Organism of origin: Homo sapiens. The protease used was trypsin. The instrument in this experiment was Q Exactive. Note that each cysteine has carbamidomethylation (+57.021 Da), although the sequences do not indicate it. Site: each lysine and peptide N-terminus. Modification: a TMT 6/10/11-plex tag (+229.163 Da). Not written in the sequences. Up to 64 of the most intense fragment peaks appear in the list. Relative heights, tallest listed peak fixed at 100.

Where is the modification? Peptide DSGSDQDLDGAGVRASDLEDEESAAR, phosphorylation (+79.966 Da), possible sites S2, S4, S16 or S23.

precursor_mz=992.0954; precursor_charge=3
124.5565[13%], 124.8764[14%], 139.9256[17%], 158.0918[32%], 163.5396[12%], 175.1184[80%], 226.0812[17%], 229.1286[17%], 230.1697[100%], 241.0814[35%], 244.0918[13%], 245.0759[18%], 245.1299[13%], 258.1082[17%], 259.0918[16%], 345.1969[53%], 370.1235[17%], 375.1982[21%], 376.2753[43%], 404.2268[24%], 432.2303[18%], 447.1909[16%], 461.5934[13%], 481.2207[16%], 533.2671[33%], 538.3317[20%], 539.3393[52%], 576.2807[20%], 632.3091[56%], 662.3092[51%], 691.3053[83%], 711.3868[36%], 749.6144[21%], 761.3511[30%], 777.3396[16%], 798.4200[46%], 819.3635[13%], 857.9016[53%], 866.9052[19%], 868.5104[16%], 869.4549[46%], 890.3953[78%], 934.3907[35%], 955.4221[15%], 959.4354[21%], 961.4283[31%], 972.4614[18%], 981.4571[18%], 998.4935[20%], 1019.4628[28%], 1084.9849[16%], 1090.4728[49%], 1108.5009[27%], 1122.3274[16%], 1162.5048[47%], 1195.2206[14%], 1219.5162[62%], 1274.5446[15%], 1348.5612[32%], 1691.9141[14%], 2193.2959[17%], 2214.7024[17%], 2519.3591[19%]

Putting the modification on S16 matches y5 at 533.2671, y6 at 662.3092 and y9 at 1019.4628; putting it on S23 does not. On the basis of b5 at 691.3053, b9 at 1162.5048 and b10 at 1219.5162, the site that fits is S16, not S4. Putting the modification on S16 matches b5 at 691.3053, b9 at 1162.5048 and b10 at 1219.5162; putting it on S2 does not. The site is S16, and the peptide is written DSGSDQDLDGAGVRAS[Phospho]DLEDEESAAR.

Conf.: secure, 99%
What each peak is: {"175.1184": "y1", "404.2268": "y4", "533.2671": "y5", "662.3092": "y6", "777.3396": "y7", "1019.4628": "y9", "345.1969": "b1", "432.2303": "b2", "576.2807": "b4", "691.3053": "b5", "819.3635": "b6", "934.3907": "b7", "1162.5048": "b9", "1219.5162": "b10", "158.0918": "y1-NH3", "229.1286": "y2-NH3", "1274.5446": "y12-H3PO4", "857.9016": "y17-H3PO4 2+", "1090.4728": "b19-H2O 2+", "959.4354": "precursor-H3PO4 3+", "241.0814": "internal EE-H2O", "244.0918": "internal DQ", "245.0759": "internal ED", "259.0918": "internal EE", "230.1697": "cleaved tag"}